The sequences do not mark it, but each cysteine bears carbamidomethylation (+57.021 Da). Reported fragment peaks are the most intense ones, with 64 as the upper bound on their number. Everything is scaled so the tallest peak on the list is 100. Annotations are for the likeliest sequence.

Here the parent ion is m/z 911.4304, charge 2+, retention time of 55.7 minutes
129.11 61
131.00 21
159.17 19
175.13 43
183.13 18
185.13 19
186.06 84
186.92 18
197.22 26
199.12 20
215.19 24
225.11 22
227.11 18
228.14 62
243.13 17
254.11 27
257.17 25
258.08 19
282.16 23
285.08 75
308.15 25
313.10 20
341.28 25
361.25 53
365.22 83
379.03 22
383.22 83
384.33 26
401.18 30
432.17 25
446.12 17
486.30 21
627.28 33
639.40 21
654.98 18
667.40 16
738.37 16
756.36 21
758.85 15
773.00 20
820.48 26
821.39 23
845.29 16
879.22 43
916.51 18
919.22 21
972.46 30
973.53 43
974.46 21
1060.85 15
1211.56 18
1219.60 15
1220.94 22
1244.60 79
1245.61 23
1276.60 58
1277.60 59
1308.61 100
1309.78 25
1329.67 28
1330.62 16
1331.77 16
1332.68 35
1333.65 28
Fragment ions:
m/z 175.13: y1
m/z 215.19: a2
m/z 225.11: b2-H2O
m/z 243.13: b2
m/z 282.16: b3-H2O
m/z 383.22: b4-H2O
m/z 384.33: b4-H2O isotope
m/z 401.18: b4
m/z 486.30: a5
m/z 654.98: y12 2+
m/z 667.40: y5
m/z 738.37: y6
m/z 1211.56: y11
m/z 1308.61: y12
m/z 1309.78: y12 isotope
Sequences that fit: {"EIGTIPSDVTAASEM[+15.9949]ER": "90%"}
Modifications: oxidation on M15
Monoisotopic mass: 1820.8462 Da
Explained intensity: 24%
Bonds covered: 7 of 16
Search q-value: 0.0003
Observed mass: 1820.846 Da
Residues the ladder does not order: E1-I2, G3-T4, S7-A11, S13-E16

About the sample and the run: Species of origin: Mycolicibacterium smegmatis. Recorded for this sample: material: whole cells; medium: Middlebrook 7H9; time: mid-exponential phase (OD600 0.8); genotype: nagA deletion mutant. Enzyme used for proteolysis: trypsin. The peptides were measured on Orbitrap Fusion. Expect fragment mass errors of up to 0.5 m/z.